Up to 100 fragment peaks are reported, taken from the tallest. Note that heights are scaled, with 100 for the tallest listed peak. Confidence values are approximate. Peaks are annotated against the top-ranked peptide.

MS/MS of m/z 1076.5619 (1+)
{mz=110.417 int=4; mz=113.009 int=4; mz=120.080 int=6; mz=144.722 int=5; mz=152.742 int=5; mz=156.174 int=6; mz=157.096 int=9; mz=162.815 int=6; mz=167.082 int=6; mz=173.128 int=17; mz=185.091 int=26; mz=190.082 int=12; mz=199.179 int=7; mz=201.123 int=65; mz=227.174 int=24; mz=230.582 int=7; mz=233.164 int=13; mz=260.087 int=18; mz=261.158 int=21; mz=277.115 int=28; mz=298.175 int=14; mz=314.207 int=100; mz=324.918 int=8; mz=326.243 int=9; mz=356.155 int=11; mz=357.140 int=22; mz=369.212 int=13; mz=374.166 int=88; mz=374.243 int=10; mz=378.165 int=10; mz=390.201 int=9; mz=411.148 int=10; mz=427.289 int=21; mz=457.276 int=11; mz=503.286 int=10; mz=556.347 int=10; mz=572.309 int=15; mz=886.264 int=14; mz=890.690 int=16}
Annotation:
m/z 120.080: Imm-F
m/z 157.096: int(PS-CO)
m/z 167.082: int(PS-H2O)
m/z 173.128: a2
m/z 185.091: int(PS)
m/z 190.082: y2
m/z 199.179: int(LL-CO)
m/z 201.123: b2
m/z 227.174: int(LL)
m/z 233.164: int(LF-CO)
m/z 261.158: int(LF)
m/z 277.115: y3
m/z 314.207: b3
m/z 326.243: int(VLL)
m/z 356.155: y4-H2O
m/z 374.166: y4
m/z 374.243: int(LLF)
m/z 390.201: int(LFE)
m/z 427.289: b4
m/z 503.286: int(LLFE)
m/z 556.347: b5-H2O
Match: TVLLFEPSNG
Match confidence: 99%
Modifications: none; Mass error: -0.3 ppm; Matched intensity: 73%; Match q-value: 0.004; From protein: Ketimine reductase mu-crystallin (CRYM, Q14894); Position in protein: 95-104; Species: Homo sapiens; Measured neutral mass: 1075.555 Da

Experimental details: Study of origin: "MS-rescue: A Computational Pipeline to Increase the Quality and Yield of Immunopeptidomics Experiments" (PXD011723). Taxonomy: Homo sapiens. The experiment did not involve protease digestion of the sample. Analysis was carried out on Orbitrap Fusion Lumos.